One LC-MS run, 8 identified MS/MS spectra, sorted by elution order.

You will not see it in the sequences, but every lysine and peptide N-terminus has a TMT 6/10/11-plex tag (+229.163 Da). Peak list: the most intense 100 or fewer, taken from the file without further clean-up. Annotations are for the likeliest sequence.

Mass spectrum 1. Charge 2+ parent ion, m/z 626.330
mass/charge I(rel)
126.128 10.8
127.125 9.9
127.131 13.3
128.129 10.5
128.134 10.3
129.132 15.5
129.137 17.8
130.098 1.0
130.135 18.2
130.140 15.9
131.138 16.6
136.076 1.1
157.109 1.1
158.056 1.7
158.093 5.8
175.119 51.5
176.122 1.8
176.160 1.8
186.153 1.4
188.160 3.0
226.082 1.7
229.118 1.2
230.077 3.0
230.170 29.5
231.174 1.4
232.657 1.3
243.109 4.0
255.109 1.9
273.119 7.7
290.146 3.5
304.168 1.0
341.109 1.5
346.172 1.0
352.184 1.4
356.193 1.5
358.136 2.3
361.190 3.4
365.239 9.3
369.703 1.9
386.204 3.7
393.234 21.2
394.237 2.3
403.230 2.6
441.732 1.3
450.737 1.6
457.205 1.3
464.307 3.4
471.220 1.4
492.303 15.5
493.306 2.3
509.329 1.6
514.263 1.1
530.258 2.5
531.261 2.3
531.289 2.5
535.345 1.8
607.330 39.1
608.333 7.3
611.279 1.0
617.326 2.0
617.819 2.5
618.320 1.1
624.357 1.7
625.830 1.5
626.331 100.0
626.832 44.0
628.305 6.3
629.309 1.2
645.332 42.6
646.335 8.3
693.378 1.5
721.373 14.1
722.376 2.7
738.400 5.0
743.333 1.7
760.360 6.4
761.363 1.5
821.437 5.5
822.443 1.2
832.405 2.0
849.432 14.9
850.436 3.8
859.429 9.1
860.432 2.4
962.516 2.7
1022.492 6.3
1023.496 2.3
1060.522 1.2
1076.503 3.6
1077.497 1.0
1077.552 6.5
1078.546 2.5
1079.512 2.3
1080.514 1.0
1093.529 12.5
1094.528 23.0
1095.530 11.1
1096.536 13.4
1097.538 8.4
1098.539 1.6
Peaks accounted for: 126.128 (reporter ion), 127.125 (reporter ion), 127.131 (reporter ion), 128.129 (reporter ion), 128.134 (reporter ion), 129.132 (reporter ion), 129.137 (reporter ion), 130.135 (reporter ion), 130.140 (reporter ion), 131.138 (reporter ion), 136.076 (imm. Y), 157.109 (y1-H2O), 158.093 (y1-NH3), 175.119 (y1), 176.122 (y1 M+1), 229.118 (int. LD), 230.077 (int. DN), 230.170 (intact tag), 231.174 (intact tag M+1), 243.109 (int. NQ), 273.119 (y2-NH3), 290.146 (y2), 356.193 (int. NQL), 358.136 (int. DNQ), 365.239 (a1), 386.204 (y3-NH3), 393.234 (b1), 394.237 (b1 M+1), 403.230 (y3), 457.205 (int. VDNQ), 464.307 (a2), 471.220 (int. DNQL), 492.303 (b2), 493.306 (b2 M+1), 514.263 (y4-NH3), 531.289 (y4), 607.330 (b3), 608.333 (b3 M+1), 617.326 (prec-H2O^2), 617.819 (prec-NH3^2), 618.320 (prec-NH3^2 M+1), 626.331 (prec^2), 626.832 (prec^2 M+1), 628.305 (y5-NH3), 629.309 (y5-NH3 M+1), 645.332 (y5), 646.335 (y5 M+1), 693.378 (a4), 721.373 (b4), 722.376 (b4 M+1), 743.333 (y6-NH3), 760.360 (y6), 761.363 (y6 M+1), 821.437 (a5), 822.443 (a5 M+1), 832.405 (b5-NH3), 849.432 (b5), 850.436 (b5 M+1), 859.429 (y7), 860.432 (y7 M+1), 962.516 (b6), 1060.522 (b7-NH3), 1077.552 (b7)
What it could be:
1. YVDNQLDR [99%]
Intensity explained: 83%; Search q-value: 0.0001

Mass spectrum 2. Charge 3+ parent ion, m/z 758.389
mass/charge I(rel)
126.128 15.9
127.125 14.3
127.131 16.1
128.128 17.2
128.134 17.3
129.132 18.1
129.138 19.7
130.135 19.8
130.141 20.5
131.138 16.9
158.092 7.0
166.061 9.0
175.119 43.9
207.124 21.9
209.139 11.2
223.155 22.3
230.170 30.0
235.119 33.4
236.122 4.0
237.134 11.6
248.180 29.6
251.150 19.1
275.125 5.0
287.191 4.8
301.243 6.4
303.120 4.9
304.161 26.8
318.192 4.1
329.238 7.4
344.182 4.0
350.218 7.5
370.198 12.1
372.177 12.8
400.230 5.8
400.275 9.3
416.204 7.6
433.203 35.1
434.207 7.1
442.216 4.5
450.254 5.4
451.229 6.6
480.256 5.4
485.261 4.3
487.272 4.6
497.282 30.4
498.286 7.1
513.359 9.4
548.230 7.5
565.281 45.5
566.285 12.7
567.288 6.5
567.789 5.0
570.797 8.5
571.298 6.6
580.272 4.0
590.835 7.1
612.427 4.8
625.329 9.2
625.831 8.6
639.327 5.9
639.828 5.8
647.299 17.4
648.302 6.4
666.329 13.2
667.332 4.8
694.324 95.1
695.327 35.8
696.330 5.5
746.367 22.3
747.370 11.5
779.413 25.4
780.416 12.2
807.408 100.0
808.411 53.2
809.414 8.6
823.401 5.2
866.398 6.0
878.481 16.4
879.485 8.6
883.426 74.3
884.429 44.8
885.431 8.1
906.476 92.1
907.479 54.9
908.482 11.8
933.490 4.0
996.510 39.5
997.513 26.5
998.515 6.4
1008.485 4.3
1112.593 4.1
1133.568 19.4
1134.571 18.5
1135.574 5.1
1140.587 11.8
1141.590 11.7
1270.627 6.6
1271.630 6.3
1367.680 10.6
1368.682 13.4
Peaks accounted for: 126.128 (reporter ion), 127.125 (reporter ion), 127.131 (reporter ion), 128.128 (reporter ion), 128.134 (reporter ion), 129.132 (reporter ion), 129.138 (reporter ion), 130.135 (reporter ion), 130.141 (reporter ion), 131.138 (reporter ion), 158.092 (y1-NH3), 175.119 (y1), 207.124 (int. PH-CO), 209.139 (int. HV-CO), 223.155 (int. HI-CO), 230.170 (intact tag), 235.119 (int. PH), 236.122 (int. PH M+1), 237.134 (int. HV), 251.150 (int. HI), 275.125 (int. HH), 287.191 (b1), 304.161 (y2), 350.218 (int. IHV), 372.177 (int. PHH), 433.203 (y3), 434.207 (y3 M+1), 442.216 (y7^2), 450.254 (b2), 451.229 (int. HVVD), 485.261 (int. PHHI), 548.230 (y4), 565.281 (b3), 566.285 (b3 M+1), 567.288 (b3 M+2), 570.797 (b8^2), 571.298 (b8^2 M+1), 639.327 (b9^2), 639.828 (b9^2 M+1), 647.299 (y5), 648.302 (y5 M+1), 666.329 (a4), 667.332 (a4 M+1), 694.324 (b4), 695.327 (b4 M+1), 696.330 (b4 M+2), 746.367 (y6), 747.370 (y6 M+1), 779.413 (a5), 780.416 (a5 M+1), 807.408 (b5), 808.411 (b5 M+1), 809.414 (b5 M+2), 866.398 (y7-NH3), 878.481 (a6), 879.485 (a6 M+1), 883.426 (y7), 884.429 (y7 M+1), 885.431 (y7 M+2), 906.476 (b6), 907.479 (b6 M+1), 908.482 (b6 M+2), 996.510 (y8), 997.513 (y8 M+1), 998.515 (y8 M+2), 1112.593 (a8), 1133.568 (y9), 1134.571 (y9 M+1), 1135.574 (y9 M+2), 1140.587 (b8), 1141.590 (b8 M+1), 1270.627 (y10), 1271.630 (y10 M+1), 1367.680 (y11), 1368.682 (y11 M+1)
What it could be:
1. GYDELVPHHIHVVDEER [99%]
Intensity explained: 88%; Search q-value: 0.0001

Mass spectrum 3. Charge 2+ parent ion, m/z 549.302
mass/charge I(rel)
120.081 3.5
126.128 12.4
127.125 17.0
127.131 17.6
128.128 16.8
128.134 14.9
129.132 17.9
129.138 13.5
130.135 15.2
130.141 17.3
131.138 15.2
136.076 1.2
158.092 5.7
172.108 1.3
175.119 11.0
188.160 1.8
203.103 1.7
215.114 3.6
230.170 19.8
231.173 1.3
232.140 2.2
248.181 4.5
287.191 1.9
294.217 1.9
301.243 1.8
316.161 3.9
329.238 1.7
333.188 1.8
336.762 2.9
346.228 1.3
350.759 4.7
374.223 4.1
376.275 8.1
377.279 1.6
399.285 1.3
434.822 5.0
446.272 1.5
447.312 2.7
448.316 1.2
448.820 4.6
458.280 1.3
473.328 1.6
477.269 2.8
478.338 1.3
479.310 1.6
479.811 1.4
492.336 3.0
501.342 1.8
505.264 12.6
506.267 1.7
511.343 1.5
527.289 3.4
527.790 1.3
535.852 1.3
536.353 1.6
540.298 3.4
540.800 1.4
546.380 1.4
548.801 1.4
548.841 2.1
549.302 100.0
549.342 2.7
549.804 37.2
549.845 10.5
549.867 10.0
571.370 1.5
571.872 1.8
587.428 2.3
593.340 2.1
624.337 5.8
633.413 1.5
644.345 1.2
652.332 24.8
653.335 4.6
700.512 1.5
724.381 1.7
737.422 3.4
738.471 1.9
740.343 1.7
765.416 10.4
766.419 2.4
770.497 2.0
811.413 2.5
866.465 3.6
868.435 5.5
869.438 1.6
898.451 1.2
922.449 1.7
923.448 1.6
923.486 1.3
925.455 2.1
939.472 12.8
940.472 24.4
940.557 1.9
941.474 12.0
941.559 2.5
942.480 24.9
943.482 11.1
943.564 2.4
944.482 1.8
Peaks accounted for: 120.081 (imm. F), 126.128 (reporter ion), 127.125 (reporter ion), 127.131 (reporter ion), 128.128 (reporter ion), 128.134 (reporter ion), 129.132 (reporter ion), 129.138 (reporter ion), 130.135 (reporter ion), 130.141 (reporter ion), 131.138 (reporter ion), 158.092 (y1-NH3), 175.119 (y1), 215.114 (y2-NH3), 230.170 (intact tag), 231.173 (intact tag M+1), 232.140 (y2), 287.191 (b1), 316.161 (y3-NH3), 333.188 (y3), 346.228 (a2), 374.223 (b2), 446.272 (y4), 477.269 (a3), 505.264 (b3), 506.267 (b3 M+1), 540.298 (prec-H2O^2), 540.800 (prec-H2O^2 M+1), 549.302 (prec^2), 549.804 (prec^2 M+1), 593.340 (y5), 624.337 (a4), 652.332 (b4), 653.335 (b4 M+1), 724.381 (y6), 737.422 (a5), 765.416 (b5), 766.419 (b5 M+1), 811.413 (y7), 866.465 (b6), 923.486 (b7)
What it could be:
1. GSMFLTGR [99%]
Intensity explained: 67%; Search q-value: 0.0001

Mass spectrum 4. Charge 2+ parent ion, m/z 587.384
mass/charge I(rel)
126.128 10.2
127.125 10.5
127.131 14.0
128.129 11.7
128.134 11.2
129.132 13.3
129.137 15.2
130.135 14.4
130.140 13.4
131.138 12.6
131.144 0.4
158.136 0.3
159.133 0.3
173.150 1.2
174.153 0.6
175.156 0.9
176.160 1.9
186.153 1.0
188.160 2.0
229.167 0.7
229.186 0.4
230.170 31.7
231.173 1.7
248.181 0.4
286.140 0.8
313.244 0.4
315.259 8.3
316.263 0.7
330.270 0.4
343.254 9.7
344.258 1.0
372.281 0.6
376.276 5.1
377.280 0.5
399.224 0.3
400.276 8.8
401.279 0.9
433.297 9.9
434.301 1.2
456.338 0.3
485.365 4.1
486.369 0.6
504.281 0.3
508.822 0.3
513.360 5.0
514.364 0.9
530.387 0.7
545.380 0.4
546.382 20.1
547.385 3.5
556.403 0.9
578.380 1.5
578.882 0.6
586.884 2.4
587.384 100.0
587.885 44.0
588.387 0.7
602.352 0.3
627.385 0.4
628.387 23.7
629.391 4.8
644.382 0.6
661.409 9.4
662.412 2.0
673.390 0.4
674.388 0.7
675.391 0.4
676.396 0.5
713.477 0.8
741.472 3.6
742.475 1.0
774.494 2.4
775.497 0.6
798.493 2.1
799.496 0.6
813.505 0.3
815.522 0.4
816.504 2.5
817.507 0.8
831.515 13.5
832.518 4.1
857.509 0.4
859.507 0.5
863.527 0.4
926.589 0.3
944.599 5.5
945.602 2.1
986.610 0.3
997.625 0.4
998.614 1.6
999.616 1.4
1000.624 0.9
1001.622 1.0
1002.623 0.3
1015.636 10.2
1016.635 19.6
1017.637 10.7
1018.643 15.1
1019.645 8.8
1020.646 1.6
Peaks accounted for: 126.128 (reporter ion), 127.125 (reporter ion), 127.131 (reporter ion), 128.129 (reporter ion), 128.134 (reporter ion), 129.132 (reporter ion), 129.137 (reporter ion), 130.135 (reporter ion), 130.140 (reporter ion), 131.138 (reporter ion), 131.144 (reporter ion), 230.170 (intact tag), 231.173 (intact tag M+1), 286.140 (int. GID), 315.259 (a1), 316.263 (a1 M+1), 343.254 (b1), 344.258 (b1 M+1), 372.281 (a2), 376.276 (y1), 377.280 (y1 M+1), 399.224 (int. GIDL), 400.276 (b2), 401.279 (b2 M+1), 433.297 (y2), 434.301 (y2 M+1), 485.365 (a3), 486.369 (a3 M+1), 513.360 (b3), 514.364 (b3 M+1), 546.382 (y3), 547.385 (y3 M+1), 578.380 (prec-H2O^2), 578.882 (prec-H2O^2 M+1), 587.384 (prec^2), 587.885 (prec^2 M+1), 588.387 (prec^2 M+2), 628.387 (b4), 629.391 (b4 M+1), 644.382 (y4-NH3), 661.409 (y4), 662.412 (y4 M+1), 713.477 (a5), 741.472 (b5), 742.475 (b5 M+1), 774.494 (y5), 775.497 (y5 M+1), 798.493 (b6), 799.496 (b6 M+1), 813.505 (y6-H2O), 831.515 (y6), 832.518 (y6 M+1)
What it could be:
1. LGIDLGK [99%]
Intensity explained: 82%; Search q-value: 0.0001

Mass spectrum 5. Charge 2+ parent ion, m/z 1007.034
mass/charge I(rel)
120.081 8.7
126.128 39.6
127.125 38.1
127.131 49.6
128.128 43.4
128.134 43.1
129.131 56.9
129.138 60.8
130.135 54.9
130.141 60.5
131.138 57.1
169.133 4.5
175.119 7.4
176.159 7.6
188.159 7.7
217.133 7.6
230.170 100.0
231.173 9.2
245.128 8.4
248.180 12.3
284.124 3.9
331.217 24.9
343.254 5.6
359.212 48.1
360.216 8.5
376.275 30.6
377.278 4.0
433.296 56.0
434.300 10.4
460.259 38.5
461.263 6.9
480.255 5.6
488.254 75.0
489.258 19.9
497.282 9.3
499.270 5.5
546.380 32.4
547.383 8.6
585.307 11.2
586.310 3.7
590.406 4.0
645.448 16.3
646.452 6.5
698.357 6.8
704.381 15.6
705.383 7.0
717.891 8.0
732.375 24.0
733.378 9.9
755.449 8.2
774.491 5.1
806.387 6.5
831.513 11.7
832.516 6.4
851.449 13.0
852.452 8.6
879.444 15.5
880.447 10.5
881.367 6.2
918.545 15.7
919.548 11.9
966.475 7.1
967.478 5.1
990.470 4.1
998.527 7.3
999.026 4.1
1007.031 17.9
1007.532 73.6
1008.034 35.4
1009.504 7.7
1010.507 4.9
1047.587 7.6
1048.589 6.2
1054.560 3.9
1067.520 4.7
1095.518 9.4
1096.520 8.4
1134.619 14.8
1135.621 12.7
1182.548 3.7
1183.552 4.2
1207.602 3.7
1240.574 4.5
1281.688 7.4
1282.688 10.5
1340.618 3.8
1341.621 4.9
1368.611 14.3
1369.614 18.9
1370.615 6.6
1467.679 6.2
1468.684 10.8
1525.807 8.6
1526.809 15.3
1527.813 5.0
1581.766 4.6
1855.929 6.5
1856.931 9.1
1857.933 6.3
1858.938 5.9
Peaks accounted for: 120.081 (imm. F), 126.128 (reporter ion), 127.125 (reporter ion), 127.131 (reporter ion), 128.128 (reporter ion), 128.134 (reporter ion), 129.131 (reporter ion), 129.138 (reporter ion), 130.135 (reporter ion), 130.141 (reporter ion), 131.138 (reporter ion), 217.133 (int. PF-CO), 230.170 (intact tag), 231.173 (intact tag M+1), 245.128 (int. PF), 331.217 (a1), 359.212 (b1), 360.216 (b1 M+1), 376.275 (y1), 377.278 (y1 M+1), 433.296 (y2), 434.300 (y2 M+1), 460.259 (a2), 461.263 (a2 M+1), 488.254 (b2), 489.258 (b2 M+1), 546.380 (y3), 547.383 (y3 M+1), 585.307 (b3), 586.310 (b3 M+1), 645.448 (y4), 646.452 (y4 M+1), 704.381 (a4), 705.383 (a4 M+1), 732.375 (b4), 733.378 (b4 M+1), 774.491 (y5), 831.513 (y6), 832.516 (y6 M+1), 851.449 (a5), 852.452 (a5 M+1), 879.444 (b5), 880.447 (b5 M+1), 918.545 (y7), 919.548 (y7 M+1), 966.475 (b6), 967.478 (b6 M+1), 1007.031 (prec^2), 1047.587 (y8), 1048.589 (y8 M+1), 1067.520 (a7), 1095.518 (b7), 1096.520 (b7 M+1), 1134.619 (y9), 1135.621 (y9 M+1), 1182.548 (b8), 1183.552 (b8 M+1), 1281.688 (y10), 1282.688 (y10 M+1), 1340.618 (a10), 1341.621 (a10 M+1), 1368.611 (b10), 1369.614 (b10 M+1), 1370.615 (b10 M+2), 1467.679 (b11), 1468.684 (b11 M+1), 1525.807 (y12), 1526.809 (y12 M+1), 1527.813 (y12 M+2)
What it could be:
1. EEPFFSESGEVIGK [99%]
Intensity explained: 83%; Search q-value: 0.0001

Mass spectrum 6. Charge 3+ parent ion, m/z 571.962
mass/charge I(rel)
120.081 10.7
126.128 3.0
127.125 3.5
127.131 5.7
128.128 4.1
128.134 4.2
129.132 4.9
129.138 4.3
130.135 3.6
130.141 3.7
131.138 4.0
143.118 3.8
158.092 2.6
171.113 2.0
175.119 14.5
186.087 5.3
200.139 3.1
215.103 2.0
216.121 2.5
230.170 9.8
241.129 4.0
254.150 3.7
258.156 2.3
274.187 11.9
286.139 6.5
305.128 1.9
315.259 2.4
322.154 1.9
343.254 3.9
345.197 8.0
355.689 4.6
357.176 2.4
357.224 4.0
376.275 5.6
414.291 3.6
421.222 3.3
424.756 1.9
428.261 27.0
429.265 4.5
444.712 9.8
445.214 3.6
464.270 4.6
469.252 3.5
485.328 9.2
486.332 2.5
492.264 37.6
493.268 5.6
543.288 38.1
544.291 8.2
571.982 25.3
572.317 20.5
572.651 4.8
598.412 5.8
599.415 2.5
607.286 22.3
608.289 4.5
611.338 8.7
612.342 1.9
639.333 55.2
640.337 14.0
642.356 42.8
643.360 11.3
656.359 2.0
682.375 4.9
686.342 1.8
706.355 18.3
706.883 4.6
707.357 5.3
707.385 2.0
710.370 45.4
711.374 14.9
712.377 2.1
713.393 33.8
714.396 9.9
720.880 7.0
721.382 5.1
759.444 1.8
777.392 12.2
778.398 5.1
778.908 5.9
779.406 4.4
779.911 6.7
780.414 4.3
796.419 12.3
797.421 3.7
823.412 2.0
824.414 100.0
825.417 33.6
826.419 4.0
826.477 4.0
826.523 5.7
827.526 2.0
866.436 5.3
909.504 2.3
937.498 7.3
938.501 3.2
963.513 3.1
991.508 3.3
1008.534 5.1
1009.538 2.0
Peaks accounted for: 120.081 (imm. F), 126.128 (reporter ion), 127.125 (reporter ion), 127.131 (reporter ion), 128.128 (reporter ion), 128.134 (reporter ion), 129.132 (reporter ion), 129.138 (reporter ion), 130.135 (reporter ion), 130.141 (reporter ion), 131.138 (reporter ion), 143.118 (int. AV-CO), 158.092 (y1-NH3), 171.113 (int. AV), 175.119 (y1), 186.087 (int. AN), 215.103 (int. VD), 230.170 (intact tag), 258.156 (y2-CH4SO), 286.139 (int. AVD), 305.128 (y2-NH3), 322.154 (y2), 345.197 (b1), 357.176 (int. AVDA), 357.224 (y3-CH4SO), 421.222 (y3), 428.261 (y4-CH4SO), 429.265 (y4-CH4SO M+1), 464.270 (a2), 492.264 (b2), 493.268 (b2 M+1), 543.288 (y5-CH4SO), 544.291 (y5-CH4SO M+1), 607.286 (y5), 608.289 (y5 M+1), 611.338 (a3), 612.342 (a3 M+1), 639.333 (b3), 640.337 (b3 M+1), 642.356 (y6-CH4SO), 643.360 (y6-CH4SO M+1), 682.375 (a4), 706.355 (y6), 707.357 (y6 M+1), 710.370 (b4), 711.374 (b4 M+1), 712.377 (b4 M+2), 713.393 (y7-CH4SO), 714.396 (y7-CH4SO M+1), 777.392 (y7), 778.398 (y7 M+1), 779.406 (y7 M+2), 780.414 (y7 M+3), 796.419 (a5), 797.421 (a5 M+1), 824.414 (b5), 825.417 (b5 M+1), 826.419 (b5 M+2), 826.477 (y8-CH4SO), 909.504 (a6), 937.498 (b6), 938.501 (b6 M+1), 991.508 (b7-NH3), 1008.534 (b7), 1009.538 (b7 M+1)
What it could be:
1. DFFANLAVDAVM[Oxidation]R [90%]
Intensity explained: 80%; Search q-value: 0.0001

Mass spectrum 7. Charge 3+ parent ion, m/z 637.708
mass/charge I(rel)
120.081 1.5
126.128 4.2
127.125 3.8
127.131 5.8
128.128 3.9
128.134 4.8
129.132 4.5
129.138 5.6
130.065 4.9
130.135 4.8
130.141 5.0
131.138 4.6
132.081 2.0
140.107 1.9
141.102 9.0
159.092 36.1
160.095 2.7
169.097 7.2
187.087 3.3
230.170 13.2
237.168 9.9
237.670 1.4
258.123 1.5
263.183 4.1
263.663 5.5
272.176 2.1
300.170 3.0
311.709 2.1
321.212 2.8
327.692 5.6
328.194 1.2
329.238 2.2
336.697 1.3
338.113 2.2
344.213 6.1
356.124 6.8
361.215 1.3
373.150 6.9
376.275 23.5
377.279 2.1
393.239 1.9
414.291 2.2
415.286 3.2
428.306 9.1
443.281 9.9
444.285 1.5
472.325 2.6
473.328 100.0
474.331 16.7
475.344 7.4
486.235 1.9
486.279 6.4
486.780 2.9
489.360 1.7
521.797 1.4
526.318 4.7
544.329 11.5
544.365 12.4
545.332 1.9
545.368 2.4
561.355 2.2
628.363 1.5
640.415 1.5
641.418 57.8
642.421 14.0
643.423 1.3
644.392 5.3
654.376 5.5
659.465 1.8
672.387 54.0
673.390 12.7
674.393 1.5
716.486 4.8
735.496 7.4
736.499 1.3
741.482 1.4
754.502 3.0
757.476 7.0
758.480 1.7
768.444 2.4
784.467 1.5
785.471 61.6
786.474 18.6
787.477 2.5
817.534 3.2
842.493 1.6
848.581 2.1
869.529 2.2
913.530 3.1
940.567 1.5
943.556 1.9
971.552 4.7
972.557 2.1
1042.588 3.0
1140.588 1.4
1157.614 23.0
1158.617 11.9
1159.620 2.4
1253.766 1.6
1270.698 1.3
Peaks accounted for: 126.128 (reporter ion), 127.125 (reporter ion), 127.131 (reporter ion), 128.128 (reporter ion), 128.134 (reporter ion), 129.132 (reporter ion), 129.138 (reporter ion), 130.135 (reporter ion), 130.141 (reporter ion), 131.138 (reporter ion), 141.102 (int. PA-CO), 159.092 (imm. W), 160.095 (imm. W M+1), 169.097 (int. PA), 230.170 (intact tag), 237.168 (y2^2), 237.670 (y2^2 M+1), 258.123 (int. WA), 272.176 (int. LW-CO), 300.170 (int. LW), 321.212 (y4^2), 344.213 (b1), 373.150 (int. WAD), 376.275 (y1), 377.279 (y1 M+1), 415.286 (a2), 443.281 (b2), 444.285 (b2 M+1), 473.328 (y2), 474.331 (y2 M+1), 486.235 (int. LWAD), 526.318 (b3-H2O), 544.329 (b3), 544.365 (y3), 545.332 (b3 M+1), 545.368 (y3 M+1), 641.418 (y4), 642.421 (y4 M+1), 643.423 (y4 M+2), 644.392 (a4), 654.376 (b4-H2O), 672.387 (b4), 673.390 (b4 M+1), 674.393 (b4 M+2), 754.502 (y5), 757.476 (a5), 758.480 (a5 M+1), 768.444 (b5-NH3), 785.471 (b5), 786.474 (b5 M+1), 787.477 (b5 M+2), 869.529 (y6), 940.567 (y7), 943.556 (a6), 971.552 (b6), 972.557 (b6 M+1), 1042.588 (b7), 1140.588 (b8-NH3), 1157.614 (b8), 1158.617 (b8 M+1), 1159.620 (b8 M+2), 1270.698 (b9)
What it could be:
1. NVTQLWADLPAPK [99%]
Intensity explained: 85%; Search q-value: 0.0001

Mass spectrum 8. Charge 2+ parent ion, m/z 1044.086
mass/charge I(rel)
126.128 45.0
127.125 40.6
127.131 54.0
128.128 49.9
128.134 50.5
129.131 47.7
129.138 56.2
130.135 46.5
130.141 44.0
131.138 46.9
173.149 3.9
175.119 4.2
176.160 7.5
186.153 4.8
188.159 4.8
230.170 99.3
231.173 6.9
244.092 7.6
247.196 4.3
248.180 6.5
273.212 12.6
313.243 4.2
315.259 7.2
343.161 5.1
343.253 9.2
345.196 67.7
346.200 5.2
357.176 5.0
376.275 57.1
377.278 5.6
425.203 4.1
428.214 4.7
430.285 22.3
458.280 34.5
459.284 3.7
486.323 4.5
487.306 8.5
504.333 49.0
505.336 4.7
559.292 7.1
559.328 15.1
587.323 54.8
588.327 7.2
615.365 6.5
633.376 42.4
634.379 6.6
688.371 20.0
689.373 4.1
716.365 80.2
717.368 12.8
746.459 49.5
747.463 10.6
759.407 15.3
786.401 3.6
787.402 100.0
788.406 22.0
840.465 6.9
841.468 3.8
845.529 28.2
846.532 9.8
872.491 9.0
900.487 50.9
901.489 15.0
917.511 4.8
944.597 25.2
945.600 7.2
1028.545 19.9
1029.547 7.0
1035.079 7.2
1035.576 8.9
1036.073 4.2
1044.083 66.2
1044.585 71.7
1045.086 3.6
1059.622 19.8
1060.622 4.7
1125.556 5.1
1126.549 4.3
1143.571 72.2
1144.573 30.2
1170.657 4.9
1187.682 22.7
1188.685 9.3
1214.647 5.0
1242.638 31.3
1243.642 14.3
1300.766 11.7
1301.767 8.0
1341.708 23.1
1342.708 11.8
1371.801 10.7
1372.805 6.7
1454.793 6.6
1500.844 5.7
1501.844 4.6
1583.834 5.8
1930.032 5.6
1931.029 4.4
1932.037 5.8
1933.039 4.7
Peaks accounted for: 126.128 (reporter ion), 127.125 (reporter ion), 127.131 (reporter ion), 128.128 (reporter ion), 128.134 (reporter ion), 129.131 (reporter ion), 129.138 (reporter ion), 130.135 (reporter ion), 130.141 (reporter ion), 131.138 (reporter ion), 230.170 (intact tag), 231.173 (intact tag M+1), 244.092 (int. QD), 343.161 (int. QDV), 345.196 (b1), 346.200 (b1 M+1), 357.176 (int. IQD), 376.275 (y1), 377.278 (y1 M+1), 428.214 (int. AIQD), 430.285 (a2), 458.280 (b2), 459.284 (b2 M+1), 486.323 (y2-H2O), 487.306 (y2-NH3), 504.333 (y2), 505.336 (y2 M+1), 559.328 (a3), 587.323 (b3), 588.327 (b3 M+1), 615.365 (y3-H2O), 633.376 (y3), 634.379 (y3 M+1), 688.371 (a4), 689.373 (a4 M+1), 716.365 (b4), 717.368 (b4 M+1), 746.459 (y4), 747.463 (y4 M+1), 759.407 (a5), 787.402 (b5), 788.406 (b5 M+1), 845.529 (y5), 846.532 (y5 M+1), 872.491 (a6), 900.487 (b6), 901.489 (b6 M+1), 944.597 (y6), 945.600 (y6 M+1), 1028.545 (b7), 1029.547 (b7 M+1), 1035.079 (prec-H2O^2), 1035.576 (prec-H2O^2 M+1), 1036.073 (prec-H2O^2 M+2), 1044.083 (prec^2), 1044.585 (prec^2 M+1), 1045.086 (prec^2 M+2), 1059.622 (y7), 1060.622 (y7 M+1), 1125.556 (b8-H2O), 1143.571 (b8), 1144.573 (b8 M+1), 1170.657 (y8-NH3), 1187.682 (y8), 1188.685 (y8 M+1), 1214.647 (a9), 1242.638 (b9), 1243.642 (b9 M+1), 1300.766 (y9), 1301.767 (y9 M+1), 1341.708 (b10), 1342.708 (b10 M+1), 1371.801 (y10), 1372.805 (y10 M+1), 1454.793 (b11), 1500.844 (y11), 1501.844 (y11 M+1), 1583.834 (b12)
What it could be:
1. DIEEAIQDVVLEQK [99%]
Intensity explained: 94%; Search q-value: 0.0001

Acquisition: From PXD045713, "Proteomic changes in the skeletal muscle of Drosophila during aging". The origin of the sample is Drosophila melanogaster. The sample: run type: fraction series; strain: w1118; material: thorax (skeletal muscle), male; mixed conditions: age 1 week and 8 weeks; fraction: 6. The digest was prepared with trypsin. Which instrument and fragmentation? Orbitrap Fusion and HCD.